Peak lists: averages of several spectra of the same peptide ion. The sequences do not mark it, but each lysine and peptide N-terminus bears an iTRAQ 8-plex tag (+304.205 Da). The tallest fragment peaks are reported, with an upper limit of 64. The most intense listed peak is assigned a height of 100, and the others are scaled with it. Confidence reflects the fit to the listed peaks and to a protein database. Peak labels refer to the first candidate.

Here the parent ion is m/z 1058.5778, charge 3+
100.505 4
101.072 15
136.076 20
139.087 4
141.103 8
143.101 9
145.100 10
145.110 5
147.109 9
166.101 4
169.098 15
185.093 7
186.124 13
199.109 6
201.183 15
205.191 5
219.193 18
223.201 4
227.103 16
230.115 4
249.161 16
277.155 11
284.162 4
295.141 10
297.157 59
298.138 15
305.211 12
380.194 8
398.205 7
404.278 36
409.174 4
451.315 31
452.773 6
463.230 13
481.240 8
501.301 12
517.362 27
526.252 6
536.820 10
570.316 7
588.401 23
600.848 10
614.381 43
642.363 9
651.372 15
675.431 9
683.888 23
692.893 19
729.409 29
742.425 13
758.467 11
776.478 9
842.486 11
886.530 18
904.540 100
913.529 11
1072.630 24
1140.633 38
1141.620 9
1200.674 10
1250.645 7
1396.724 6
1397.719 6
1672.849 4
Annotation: y1 +K at 451.315, y2 +Y at 614.381, y3 +D at 729.409, y4 +I at 842.486, y5 +A at 913.529, y7++ +PE at 570.316, y9 +EQ at 1396.724, y11 +YL at 1672.849, b1 +V at 404.278, b2 +I at 517.362, b3 +A at 588.401, b4 +S at 675.431, b5 +T at 776.478, b6 +Q at 904.540, b8 +PA at 1072.630, b9 +Q at 1200.674, y8-NH3 at 1250.645, b5-H2O at 758.467, b6-H2O at 886.530, internal-PA-CO at 141.103, internal-PA at 169.098, internal-PE-CO at 199.109, internal-PE at 227.103, internal-TQ at 230.115, internal-YL-CO at 249.161, internal-YL at 277.155, internal-QPA at 297.157, internal-PEA at 298.138, internal-TQPA at 398.205, internal-PEAID at 526.252, immonium Q at 101.072, immonium Y at 136.076, cleaved tag at 305.211, y9 M+1 at 1397.719
Peptide candidates:
1. VIASTQPAQTTVYLEQPEAIDYK, probability 99%
Mods: only the fixed ones
Formula: C129[13C]14H229N33[15N]2O45
Explained intensity: 67%

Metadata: The sample material stems from Escherichia coli. Fragmentation was carried out by HCD.